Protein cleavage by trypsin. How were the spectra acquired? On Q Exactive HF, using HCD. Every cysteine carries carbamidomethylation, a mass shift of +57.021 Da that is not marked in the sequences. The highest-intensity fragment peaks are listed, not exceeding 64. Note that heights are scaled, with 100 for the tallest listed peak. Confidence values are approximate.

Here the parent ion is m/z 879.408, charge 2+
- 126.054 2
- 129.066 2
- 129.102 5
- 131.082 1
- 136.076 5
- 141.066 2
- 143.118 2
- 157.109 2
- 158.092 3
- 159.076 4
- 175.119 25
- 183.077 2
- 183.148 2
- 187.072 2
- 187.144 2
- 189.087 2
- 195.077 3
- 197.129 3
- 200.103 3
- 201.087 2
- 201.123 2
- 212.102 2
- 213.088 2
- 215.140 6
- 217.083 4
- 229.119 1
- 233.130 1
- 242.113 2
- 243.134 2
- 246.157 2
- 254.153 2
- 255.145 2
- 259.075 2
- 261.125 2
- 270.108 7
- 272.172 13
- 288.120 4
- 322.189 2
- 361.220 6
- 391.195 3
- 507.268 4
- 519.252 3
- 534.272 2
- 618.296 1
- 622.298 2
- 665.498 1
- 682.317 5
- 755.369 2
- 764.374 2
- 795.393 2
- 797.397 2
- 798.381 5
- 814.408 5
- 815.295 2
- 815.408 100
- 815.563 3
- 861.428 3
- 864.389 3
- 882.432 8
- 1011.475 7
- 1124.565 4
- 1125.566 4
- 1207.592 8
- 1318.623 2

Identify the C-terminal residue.
Arginine, symbol R.

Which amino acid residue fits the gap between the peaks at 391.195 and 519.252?
gap=128.057; residue=glutamine (Q); residue mass=128.059

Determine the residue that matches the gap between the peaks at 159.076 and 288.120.
Taking the difference yields 129.044, in agreement with glutamate (E), residue mass 129.043.

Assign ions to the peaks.
175.119  y_1+
1207.592  y_10-CH4SO+
882.432  y_7+
270.108  b_3-H2O+
1011.475  y_8+
682.317  y_5+
136.076  imm Y
288.120  b_3+
1125.566  y_9+ isotope
159.076  b_2+
1124.565  y_9+
391.195  y_3+
158.092  y_1-NH3+
519.252  y_4+
141.066  b_2-H2O+
795.393  y_6+
157.109  y_1-H2O+
131.082  a_2+

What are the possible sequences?
ASEAQM[Oxidation]LESLYQSER
Match confidence: high, 99%

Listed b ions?
b2 and b3.

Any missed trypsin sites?
The peptide contains none.

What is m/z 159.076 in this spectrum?
m/z 159.076 is identified as b_2+, representing the first 2 residues (AS), charge 1+.

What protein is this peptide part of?
Meiosis-specific nuclear structural protein 1 (CHLRE_17g737100v5, A0A2K3CRG7), residues 75 to 89.